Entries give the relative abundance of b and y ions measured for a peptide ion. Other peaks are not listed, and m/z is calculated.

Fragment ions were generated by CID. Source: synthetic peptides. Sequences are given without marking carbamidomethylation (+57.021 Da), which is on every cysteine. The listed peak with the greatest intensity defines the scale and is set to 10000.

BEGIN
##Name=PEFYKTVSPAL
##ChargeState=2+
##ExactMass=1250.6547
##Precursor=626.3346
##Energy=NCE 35
n	Product m/z	Relative	Ion
1	1154.609	800	y10
2	1120.567	600	b10
3	1025.567	10000	y9
4	952.477	9399	b8
5	878.498	3601	y8
6	865.445	5698	b7
7	766.377	800	b6
8	715.435	3401	y7
9	665.329	2000	b5
10	587.340	1700	y6
11	577.808	100	y10^2
12	560.787	9199	b10^2
13	537.234	2100	b4
14	525.269	1500	b9^2
15	513.287	1200	y9^2
16	486.292	500	y5
17	476.742	200	b8^2
18	439.753	400	y8^2
19	433.226	100	b7^2
20	387.224	5698	y4
21	374.171	2500	b3
22	300.192	6802	y3
23	227.103	3999	b2
24	203.139	400	y2
END

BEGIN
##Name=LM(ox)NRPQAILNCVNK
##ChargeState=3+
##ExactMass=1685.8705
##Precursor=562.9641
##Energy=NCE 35
n	Product m/z	Relative	Ion
1	1053.587	300	b9
2	940.503	1100	b8
3	931.503	800	y8
4	860.466	1200	y7
5	827.419	1400	b7
6	787.401	5098	y13^2
7	770.890	300	b13^2
8	756.382	400	b6
9	747.382	6001	y6
10	713.868	10000	b12^2
11	664.334	700	b11^2
12	656.861	400	y11^2
13	634.298	4199	y5
14	584.319	300	b10^2
15	578.811	700	y10^2
16	531.271	900	b4
17	530.284	300	y9^2
18	527.297	2100	b9^2
19	520.255	900	y4
20	470.755	4500	b8^2
21	466.255	100	y8^2
22	430.737	400	y7^2
23	414.213	2900	b7^2
24	378.695	1100	b6^2
25	375.170	300	b3
26	374.195	800	y6^2
27	360.224	300	y3
28	317.652	200	y5^2
29	266.139	100	b4^2
30	261.127	1000	b2
31	180.616	100	y3^2
END

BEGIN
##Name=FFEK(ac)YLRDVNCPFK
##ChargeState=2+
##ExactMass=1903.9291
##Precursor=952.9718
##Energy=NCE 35
n	Product m/z	Relative	Ion
1	1758.831	1300	b13
2	1611.762	300	b12
3	1610.800	300	y12
4	1514.710	10000	b11
5	1481.757	300	y11
6	1354.679	5801	b10
7	1311.651	2400	y10
8	1240.636	4800	b9
9	1148.588	1801	y9
10	1141.568	9302	b8
11	1035.504	2500	y8
12	1026.541	2400	b7
13	879.919	2200	b13^2
14	879.403	3999	y7
15	870.440	2000	b6
16	806.385	3799	b12^2
17	764.376	7500	y6
18	757.858	1300	b11^2
19	757.356	4299	b5
20	741.382	3601	y11^2
21	677.843	600	b10^2
22	665.308	3000	y5
23	656.329	200	y10^2
24	594.292	1000	b4
25	574.798	200	y9^2
26	551.265	2300	y4
27	513.774	300	b7^2
28	424.187	300	b3
29	391.234	6802	y3
30	295.144	300	b2
31	294.181	500	y2
END

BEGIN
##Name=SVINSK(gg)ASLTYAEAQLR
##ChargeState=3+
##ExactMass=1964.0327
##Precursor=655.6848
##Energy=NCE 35
n	Product m/z	Relative	Ion
1	1278.669	200	b11
2	1151.605	100	y10
3	1115.605	900	b10
4	1064.573	100	y9
5	1014.558	1300	b9
6	951.489	1801	y8
7	901.474	600	b8
8	895.968	2900	b16^2
9	889.973	8701	y15^2
10	850.442	4600	y7
11	839.426	3000	b15^2
12	833.431	5098	y14^2
13	814.442	1100	b7
14	776.410	1899	y13^2
15	775.396	2200	b14^2
16	743.405	1000	b6
17	739.878	3201	b13^2
18	732.894	700	y12^2
19	687.378	10000	y6
20	675.357	2000	b12^2
21	639.838	1600	b11^2
22	616.341	8101	y5
23	611.825	900	y11^2
24	576.306	500	y10^2
25	558.306	2600	b10^2
26	532.790	600	y9^2
27	507.783	900	b9^2
28	501.267	800	b5
29	487.299	5400	y4
30	476.248	1801	y8^2
31	451.241	100	b8^2
32	425.725	2200	y7^2
33	416.262	3101	y3
34	414.235	600	b4
35	372.206	100	b6^2
36	344.193	200	y6^2
37	300.192	800	b3
38	288.203	1801	y2
39	187.108	200	b2
END